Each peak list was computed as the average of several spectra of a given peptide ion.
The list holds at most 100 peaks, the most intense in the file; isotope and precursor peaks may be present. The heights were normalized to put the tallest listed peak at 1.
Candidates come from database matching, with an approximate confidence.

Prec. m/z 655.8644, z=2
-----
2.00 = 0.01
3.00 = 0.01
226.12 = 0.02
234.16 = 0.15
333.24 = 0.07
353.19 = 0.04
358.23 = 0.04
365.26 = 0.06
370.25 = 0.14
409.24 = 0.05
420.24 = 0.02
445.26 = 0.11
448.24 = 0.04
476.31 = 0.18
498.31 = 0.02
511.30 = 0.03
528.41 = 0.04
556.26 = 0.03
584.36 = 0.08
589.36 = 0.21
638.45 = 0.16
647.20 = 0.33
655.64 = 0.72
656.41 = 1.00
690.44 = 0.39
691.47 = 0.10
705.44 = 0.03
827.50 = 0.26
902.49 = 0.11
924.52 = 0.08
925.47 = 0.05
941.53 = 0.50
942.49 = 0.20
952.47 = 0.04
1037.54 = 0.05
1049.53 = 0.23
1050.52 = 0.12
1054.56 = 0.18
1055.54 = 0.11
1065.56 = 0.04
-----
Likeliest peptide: [Acetyl]-TILNHTLGFPR [0.99]
Chemical formula: C60H95N17O16
Cleavages seen: 7 of 10
Taxon: Escherichia coli
Order not fixed by the main ion series: G8-R11
Peak labels: 476.31 [y4]; 589.36 [y5]; 690.44 [y6]; 827.50 [y7]; 941.53 [y8]; 1054.56 [y9]; 584.36 [y10(2+)]; 370.25 [b3]; 924.52 [y8-17]; 1037.54 [y9-17]; 705.44 [b6-17]; 409.24 [b7-18(2+)]; 511.30 [b9-18(2+)]; 647.20 [precursor-18(2+)]; 691.47 [y6 iso1]; 925.47 [y8-17 iso1]; 942.49 [y8 iso1]; 1055.54 [y9 iso1]

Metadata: Sample source (organism): Escherichia coli. Tandem mass spectra were obtained by HCD. Fragment m/z values are accurate only to about 0.5.